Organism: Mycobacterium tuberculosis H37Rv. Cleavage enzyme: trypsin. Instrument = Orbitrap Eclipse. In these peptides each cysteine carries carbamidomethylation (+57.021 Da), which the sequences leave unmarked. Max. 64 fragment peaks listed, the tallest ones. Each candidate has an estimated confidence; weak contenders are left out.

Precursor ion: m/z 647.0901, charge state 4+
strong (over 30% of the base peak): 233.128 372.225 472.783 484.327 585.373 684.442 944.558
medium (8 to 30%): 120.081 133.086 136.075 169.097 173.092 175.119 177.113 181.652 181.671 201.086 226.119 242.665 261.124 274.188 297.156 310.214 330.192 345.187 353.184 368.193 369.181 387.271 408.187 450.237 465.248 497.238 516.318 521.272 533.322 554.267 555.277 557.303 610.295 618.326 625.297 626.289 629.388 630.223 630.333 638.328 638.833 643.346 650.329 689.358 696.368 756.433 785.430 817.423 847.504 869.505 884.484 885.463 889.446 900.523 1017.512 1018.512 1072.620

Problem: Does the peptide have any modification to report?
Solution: Nope.

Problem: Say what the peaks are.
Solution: 175.119 [y1 +R], 274.188 [y2 +V], 387.271 [y3 +L], 484.327 [y4 +P], 242.665 [y4(2+)], 585.373 [y5 +T], 684.442 [y6 +V], 847.504 [y7 +Y], 944.558 [y8 +P], 472.783 [y8(2+)], 1072.620 [y10 +GA], 884.484 [y18(2+)], 201.086 [b2 +AE], 369.181 [b4 +PA], 889.446 [b10], 1017.512 [b11 +Q], 173.092 [a2], 169.097 [int(PA)], 226.119 [int(QP)], 233.128 [int(PY-CO)], 261.124 [int(PY)], 297.156 [int(AQP)], 310.214 [int(PLV)], 353.184 [int(PAPS)], 368.193 [int(PAAQ)], 450.237 [int(PAPSP)], 465.248 [int(PPAAQ)], 497.238 [int(PAGAAE)], 521.272 [int(PSPPAA)], 136.075 [imm Y], 1018.512 [b11 iso1]

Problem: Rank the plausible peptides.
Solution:
1. AEPAPSPPAAQPAGAAEGAPYVTPLVR (0.99)